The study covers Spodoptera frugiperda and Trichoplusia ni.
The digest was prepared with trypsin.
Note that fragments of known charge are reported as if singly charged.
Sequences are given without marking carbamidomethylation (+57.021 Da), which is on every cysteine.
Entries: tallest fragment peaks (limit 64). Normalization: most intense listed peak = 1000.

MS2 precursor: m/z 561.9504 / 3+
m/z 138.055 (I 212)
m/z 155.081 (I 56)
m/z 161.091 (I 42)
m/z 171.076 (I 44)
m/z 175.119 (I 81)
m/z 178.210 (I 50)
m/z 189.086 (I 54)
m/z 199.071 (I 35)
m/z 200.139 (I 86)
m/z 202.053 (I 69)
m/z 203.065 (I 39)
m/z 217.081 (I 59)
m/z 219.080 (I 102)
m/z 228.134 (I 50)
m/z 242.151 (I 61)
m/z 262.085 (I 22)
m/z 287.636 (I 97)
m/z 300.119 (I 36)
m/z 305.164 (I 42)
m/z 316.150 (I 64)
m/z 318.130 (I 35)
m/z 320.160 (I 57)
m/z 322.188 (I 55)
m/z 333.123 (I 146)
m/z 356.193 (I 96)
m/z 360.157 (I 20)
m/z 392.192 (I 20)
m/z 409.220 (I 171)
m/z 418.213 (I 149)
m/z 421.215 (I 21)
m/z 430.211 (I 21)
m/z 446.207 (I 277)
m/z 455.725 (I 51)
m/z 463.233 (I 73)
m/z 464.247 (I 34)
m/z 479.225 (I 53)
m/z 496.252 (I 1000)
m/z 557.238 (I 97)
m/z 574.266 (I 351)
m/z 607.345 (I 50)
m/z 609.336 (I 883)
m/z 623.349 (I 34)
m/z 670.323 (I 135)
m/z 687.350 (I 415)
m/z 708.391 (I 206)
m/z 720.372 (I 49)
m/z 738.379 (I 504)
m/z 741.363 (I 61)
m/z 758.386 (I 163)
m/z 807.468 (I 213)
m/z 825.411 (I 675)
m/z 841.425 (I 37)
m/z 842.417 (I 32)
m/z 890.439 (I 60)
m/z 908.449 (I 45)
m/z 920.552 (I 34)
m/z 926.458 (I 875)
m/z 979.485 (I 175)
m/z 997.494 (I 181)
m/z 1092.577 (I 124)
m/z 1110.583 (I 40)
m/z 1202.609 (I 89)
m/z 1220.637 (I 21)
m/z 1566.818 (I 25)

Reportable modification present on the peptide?
Yes, the peptide carries oxidation on M2.

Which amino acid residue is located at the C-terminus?
R, arginine.

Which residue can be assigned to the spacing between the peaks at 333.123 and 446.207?
The observed gap, 113.084, agrees with the residue mass of leucine or isoleucine (L/I), 113.084.

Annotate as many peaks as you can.
| m/z | ion |
|---|---|
| 155.081 | b_2-CH4SO |
| 161.091 | int TS-CO |
| 171.076 | int TS-H2O |
| 175.119 | y_1 |
| 189.086 | int TS |
| 199.071 | int SE-H2O |
| 200.139 | int NI-CO |
| 217.081 | int SE |
| 219.080 | b_2 |
| 228.134 | int NI |
| 242.151 | int IQ |
| 262.085 | int M(+15.99)N |
| 300.119 | int TSE-H2O |
| 305.164 | y_2-NH3 |
| 318.130 | int TSE |
| 322.188 | y_2 |
| 333.123 | b_3 |
| 356.193 | int NIQ |
| 392.192 | y_3-NH3 |
| 409.220 | y_3 |
| 418.213 | a_4 |
| 446.207 | b_4 |
| 479.225 | y_4-NH3 |
| 496.252 | y_4 |
| 557.238 | b_5-NH3 |
| 574.266 | b_5 |
| 609.336 | y_5 |
| 623.349 | b_6-CH4SO |
| 670.323 | b_6-NH3 |
| 687.350 | b_6 |
| 720.372 | y_6-H2O |
| 738.379 | y_6 |
| 741.363 | b_7-NH3 |
| 758.386 | b_7 |
| 825.411 | y_7 |
| 841.425 | b_8-H2O |
| 842.417 | parent²⁺ |
| 908.449 | y_8-H2O |
| 926.458 | y_8 |
| 979.485 | y_9-H2O |
| 997.494 | y_9 |
| 1092.577 | y_10-H2O |
| 1110.583 | y_10 |
| 1220.637 | y_11-H2O |

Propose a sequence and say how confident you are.
1. AM(+15.99)NIQLATSEISSFR, very high, 99%

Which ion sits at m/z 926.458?
The signal at m/z 926.458 is annotated y_8: the last 8 residues (TSEISSFR), charge 1+.

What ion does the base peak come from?
m/z 496.252 is labelled y_4, which refers to the last 4 residues (SSFR), charge 1+.

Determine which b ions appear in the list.
b2, b3, b4, b5, b6 and b7.

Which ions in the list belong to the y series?
y1, y2, y3, y4, y5, y6, y7, y8, y9 and y10.